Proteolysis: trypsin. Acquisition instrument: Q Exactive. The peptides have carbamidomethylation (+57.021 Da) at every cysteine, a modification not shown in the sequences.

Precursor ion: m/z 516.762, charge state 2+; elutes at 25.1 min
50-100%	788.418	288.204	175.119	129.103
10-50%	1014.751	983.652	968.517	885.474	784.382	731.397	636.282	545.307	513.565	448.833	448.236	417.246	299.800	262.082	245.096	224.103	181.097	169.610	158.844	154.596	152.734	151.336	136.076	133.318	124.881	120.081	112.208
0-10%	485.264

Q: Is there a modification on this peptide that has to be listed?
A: Yes, modified as follows: oxidation on M1.

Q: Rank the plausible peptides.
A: M(+15.99)PGSVQEIR, probability 0.99

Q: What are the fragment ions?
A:
ion	m/z
y1+	175.119
b2-CH4SO+	181.097
b2+	245.096
y2+	288.204
y3+	417.246
y4+	545.307
y6+	731.397
y7+	788.418
y8+	885.474

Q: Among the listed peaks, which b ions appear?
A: b2.